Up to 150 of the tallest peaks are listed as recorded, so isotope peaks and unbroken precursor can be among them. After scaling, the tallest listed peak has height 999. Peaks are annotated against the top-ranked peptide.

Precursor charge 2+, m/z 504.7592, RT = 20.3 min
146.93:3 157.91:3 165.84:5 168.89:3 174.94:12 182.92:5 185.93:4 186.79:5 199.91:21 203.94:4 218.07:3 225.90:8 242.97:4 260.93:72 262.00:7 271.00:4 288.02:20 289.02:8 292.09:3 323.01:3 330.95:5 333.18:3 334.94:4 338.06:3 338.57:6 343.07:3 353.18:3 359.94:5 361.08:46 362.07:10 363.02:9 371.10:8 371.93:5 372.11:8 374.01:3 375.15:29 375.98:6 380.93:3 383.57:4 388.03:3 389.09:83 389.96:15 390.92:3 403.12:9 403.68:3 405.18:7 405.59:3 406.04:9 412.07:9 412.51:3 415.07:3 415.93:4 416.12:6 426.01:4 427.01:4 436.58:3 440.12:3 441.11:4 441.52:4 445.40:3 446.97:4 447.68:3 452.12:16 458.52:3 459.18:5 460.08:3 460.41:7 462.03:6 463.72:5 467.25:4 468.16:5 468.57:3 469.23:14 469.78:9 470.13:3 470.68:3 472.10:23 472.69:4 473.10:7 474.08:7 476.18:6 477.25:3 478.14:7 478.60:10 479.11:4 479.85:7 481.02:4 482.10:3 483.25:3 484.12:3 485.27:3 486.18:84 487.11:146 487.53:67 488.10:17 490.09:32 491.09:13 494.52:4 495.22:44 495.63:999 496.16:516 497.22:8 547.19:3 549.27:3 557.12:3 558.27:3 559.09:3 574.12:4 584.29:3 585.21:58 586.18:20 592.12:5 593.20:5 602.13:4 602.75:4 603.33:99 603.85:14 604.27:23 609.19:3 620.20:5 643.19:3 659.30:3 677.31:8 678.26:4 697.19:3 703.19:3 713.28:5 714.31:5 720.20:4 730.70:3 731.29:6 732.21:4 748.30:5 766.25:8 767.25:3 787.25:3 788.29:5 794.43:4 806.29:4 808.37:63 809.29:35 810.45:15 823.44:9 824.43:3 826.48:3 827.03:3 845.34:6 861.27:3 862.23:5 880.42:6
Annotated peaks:
- y3, 260.93
- y6, 603.33
- y6-H2O, 585.21
- b5-NH3, 490.09
- y4 or b4-NH3, 389.09
- parent-H2O++, 495.63
- b5-NH3 M+1, 491.09
Rank 1: QGGYTIQGGK
How sure: 0.90
Not ruled out: none close
Formula: C43H69N13O15 | Monoisotopic mass: 1007.5036 Da | Intensity explained: 43% | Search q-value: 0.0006

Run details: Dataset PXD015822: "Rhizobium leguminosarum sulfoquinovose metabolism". The sample originates from Rhizobium cf. leguminosarum. Sample conditions: material: whole cell lysate; treatment: sulfoquinovose. Protein cleavage by trypsin. Precursors were fragmented using CID; instrument: LTQ Orbitrap Elite. MS2 resolution: low (0.5 m/z tolerance).